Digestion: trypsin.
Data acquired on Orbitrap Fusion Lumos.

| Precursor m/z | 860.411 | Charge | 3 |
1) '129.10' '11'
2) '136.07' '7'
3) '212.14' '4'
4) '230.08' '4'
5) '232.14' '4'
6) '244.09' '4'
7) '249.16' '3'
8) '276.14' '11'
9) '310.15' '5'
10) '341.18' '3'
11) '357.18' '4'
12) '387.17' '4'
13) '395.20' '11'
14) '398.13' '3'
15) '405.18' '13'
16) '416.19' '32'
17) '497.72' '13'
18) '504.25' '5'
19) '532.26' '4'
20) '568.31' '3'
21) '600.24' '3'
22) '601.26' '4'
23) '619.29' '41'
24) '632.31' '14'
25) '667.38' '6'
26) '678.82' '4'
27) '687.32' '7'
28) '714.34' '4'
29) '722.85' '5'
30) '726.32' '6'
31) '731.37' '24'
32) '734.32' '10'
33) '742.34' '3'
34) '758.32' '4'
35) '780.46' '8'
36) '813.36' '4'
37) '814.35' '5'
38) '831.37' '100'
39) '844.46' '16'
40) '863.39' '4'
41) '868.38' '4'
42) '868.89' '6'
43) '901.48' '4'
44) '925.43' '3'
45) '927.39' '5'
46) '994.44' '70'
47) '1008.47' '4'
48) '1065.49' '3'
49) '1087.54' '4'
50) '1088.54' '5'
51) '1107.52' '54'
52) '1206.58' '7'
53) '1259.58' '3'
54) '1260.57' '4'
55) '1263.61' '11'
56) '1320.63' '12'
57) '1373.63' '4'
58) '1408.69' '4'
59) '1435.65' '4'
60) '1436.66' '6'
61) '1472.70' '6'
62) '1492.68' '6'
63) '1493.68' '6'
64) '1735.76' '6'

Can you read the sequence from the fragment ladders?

Precursor m/z = 860.411, charge = 3+, neutral mass = 2578.211 Da.

y ladder (C-terminus first), start = water + proton (19.018):
y2 232.14: +213.12 = a gap that fits G + R, or N + V (order open)
y3 395.20: +163.06 = Y
y4 532.26: +137.06 = H
y5 619.29: +87.03 = S
y6 734.32: +115.03 = D
y7 831.37: +97.05 = P
y8 994.44: +163.07 = Y
y9 1107.52: +113.08 = L/I
y10 1206.58: +99.06 = V
y11 1263.61: +57.03 = G
y12 1320.63: +57.02 = G
y13 1435.65: +115.02 = tentatively D
y14 1492.68: +57.03 = G
y? 1735.76: +243.08 = a gap that fits D + Q, or E + N (order open)
Gap from the last y ion to MH+: 843.46 = a stretch of undetermined residues

b ladder, read from the N-terminal end, beginning with a proton (1.007):
b2 276.14: +275.13 = a gap that fits F + Q, or K + M(+15.99) (order open)
b3 405.18: +129.04 = E
b4 504.25: +99.07 = V
b? 632.31: +128.06 = a gap that fits Q, or A + G (order open)
b? 731.37: +99.06 = V
b? 844.46: +113.09 = L/I
b? 901.48: +57.02 = G
b? 1087.54: +186.06 = a gap that fits W, or A + D, or E + G (order open)
b? 1259.58: +172.04 = a gap that fits D + G (order open)
b? 1373.63: +114.05 = tentatively N, or G + G
b? 1472.70: +99.07 = V

These steps get as far as <275.13>EV<128.06>VLG<186.06>G<115.02>GGVLYPDSHY<213.12>, leaving the gaps open. Mass does not tell L from I, so L stands for either.

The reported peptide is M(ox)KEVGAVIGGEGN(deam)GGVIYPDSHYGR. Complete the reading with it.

M(ox)K accounts for the 275.13 gap (calc. 275.130).
GA accounts for the 128.06 gap (calc. 128.059).
GE accounts for the 186.06 gap (calc. 186.064).
N(deam) accounts for the 115.02 gap (calc. 115.027).
GR accounts for the 213.12 gap (calc. 213.123).
Total: 2578.212 Da calculated, 2578.211 Da from the precursor.

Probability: 0.98
What each peak is: 232.14 is y(2); 395.20 is y(3); 532.26 is y(4); 619.29 is y(5); 310.15 is y(5)++; 734.32 is y(6); 831.37 is y(7); 416.19 is y(7)++; 994.44 is y(8); 497.72 is y(8)++; 1107.52 is y(9); 1206.58 is y(10); 1263.61 is y(11); 1320.63 is y(12); 1435.65 is y(13); 1492.68 is y(14); 1735.76 is y(17); 868.38 is y(17)++; 276.14 is b(2); 405.18 is b(3); 504.25 is b(4); 632.31 is b(6); 731.37 is b(7); 844.46 is b(8); 901.48 is b(9); 1087.54 is b(11); 1259.58 is b(13); 1373.63 is b(15); 687.32 is b(15)++; 1472.70 is b(16); 813.36 is y(7)-H2O; 814.35 is y(7)-NH3; 212.14 is b(2)-CH4SO; 341.18 is b(3)-CH4SO; 387.17 is b(3)-H2O; 568.31 is b(6)-CH4SO; 667.38 is b(7)-CH4SO; 780.46 is b(8)-CH4SO; 230.08 is internal GN(deam)G; 244.09 is internal GGE; 357.18 is internal EVGA; 600.24 is internal PDSHY; 136.07 is imm Y; 868.89 is y(17)++ M+1; 1088.54 is b(11) M+1; 1436.66 is y(13) M+1; 1493.68 is y(14) M+1